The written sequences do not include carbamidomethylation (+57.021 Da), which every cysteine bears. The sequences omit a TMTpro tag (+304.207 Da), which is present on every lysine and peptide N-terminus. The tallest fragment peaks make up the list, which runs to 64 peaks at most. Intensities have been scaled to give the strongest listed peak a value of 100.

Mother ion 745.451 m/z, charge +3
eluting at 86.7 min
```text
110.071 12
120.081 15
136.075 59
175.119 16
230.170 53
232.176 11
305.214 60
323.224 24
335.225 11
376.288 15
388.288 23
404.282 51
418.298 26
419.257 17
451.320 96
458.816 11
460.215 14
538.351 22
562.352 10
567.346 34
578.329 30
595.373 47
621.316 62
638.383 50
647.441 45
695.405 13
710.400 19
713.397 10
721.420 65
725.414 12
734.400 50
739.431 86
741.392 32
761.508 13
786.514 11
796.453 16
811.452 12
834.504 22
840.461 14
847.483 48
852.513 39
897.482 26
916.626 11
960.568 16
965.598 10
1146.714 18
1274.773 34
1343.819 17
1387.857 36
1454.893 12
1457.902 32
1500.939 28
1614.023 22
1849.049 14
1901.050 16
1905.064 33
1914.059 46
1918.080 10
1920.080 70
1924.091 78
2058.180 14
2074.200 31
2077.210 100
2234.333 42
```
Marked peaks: {"y1": 451.320, "y3": 647.441, "y5": 916.626, "y5(2+)": 458.816, "y7": 1146.714, "y8": 1274.773, "y9": 1387.857, "y10": 1500.939, "y11": 1614.023, "b1": 419.257, "b3": 621.316, "b4": 734.400, "b5": 847.483, "b6": 960.568, "y4-NH3": 786.514, "precursor": 2234.333, "intact tag": 305.214}
Peptide: NSDILIQTELRPVK
Confidence: 0.99
Modifications: only the fixed ones | Elemental formula: C87[13C]14H174N22[15N]4O29 | Backbone bonds with an ion: 9 of 13 | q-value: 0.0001 | Protein's organism: Mus musculus | Measured neutral mass: 2233.331 Da | Residues the ladder does not order: S2-D3, T8-E9, L10-R11, P12-V13

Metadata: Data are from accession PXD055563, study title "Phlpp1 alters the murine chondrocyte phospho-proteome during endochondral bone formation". In terms of species, the sample is from Mus musculus. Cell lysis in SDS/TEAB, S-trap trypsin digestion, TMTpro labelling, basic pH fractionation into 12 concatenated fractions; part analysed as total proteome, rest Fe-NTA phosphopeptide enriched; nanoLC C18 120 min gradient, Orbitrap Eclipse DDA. Proteins were digested with trypsin.